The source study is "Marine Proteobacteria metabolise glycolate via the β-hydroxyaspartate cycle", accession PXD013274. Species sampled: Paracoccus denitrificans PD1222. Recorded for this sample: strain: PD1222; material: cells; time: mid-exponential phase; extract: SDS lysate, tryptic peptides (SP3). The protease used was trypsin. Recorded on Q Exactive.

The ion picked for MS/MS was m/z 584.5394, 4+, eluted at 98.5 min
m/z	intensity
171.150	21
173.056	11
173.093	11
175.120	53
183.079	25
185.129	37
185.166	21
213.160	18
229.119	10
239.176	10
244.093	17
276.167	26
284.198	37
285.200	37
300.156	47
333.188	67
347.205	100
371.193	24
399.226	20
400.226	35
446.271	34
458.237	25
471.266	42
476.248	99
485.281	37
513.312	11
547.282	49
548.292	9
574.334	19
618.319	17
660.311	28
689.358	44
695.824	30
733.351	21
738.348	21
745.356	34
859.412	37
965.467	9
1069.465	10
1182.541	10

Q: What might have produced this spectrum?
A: VVSHEDAMAEIHAVIDAAEATR (99%)

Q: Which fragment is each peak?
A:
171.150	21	a2
173.056	11	unknown
173.093	11	int AT
175.120	53	y1
183.079	25	unknown
185.129	37	unknown
185.166	21	int VI-CO
213.160	18	int VI
229.119	10	int ID
239.176	10	unknown
244.093	17	unknown
276.167	26	y2
284.198	37	int AVI
285.200	37	unknown
300.156	47	int IDA
333.188	67	unknown
347.205	100	y3
371.193	24	int IDAA
399.226	20	int AVID
400.226	35	unknown
446.271	34	unknown
458.237	25	y4-H2O
471.266	42	unknown
476.248	99	y4
485.281	37	unknown
513.312	11	unknown
547.282	49	y5
548.292	9	unknown
574.334	19	unknown
618.319	17	y6
660.311	28	b12++
689.358	44	y13-H2O++
695.824	30	b13++
733.351	21	y7
738.348	21	b7
745.356	34	b14++
859.412	37	b16++
965.467	9	unknown
1069.465	10	b10
1182.541	10	b11

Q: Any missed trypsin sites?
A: It has none.

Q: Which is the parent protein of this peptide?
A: Transcriptional regulator, CopG family (Pden_0145, A1AYB8), residues 64 to 85.

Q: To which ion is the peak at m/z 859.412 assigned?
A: m/z 859.412 is assigned as b16++, that is, the first 16 residues (VVSHEDAMAEIHAVID), charge 2+.

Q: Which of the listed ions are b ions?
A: b7, b10, b11, b12, b13, b14 and b16.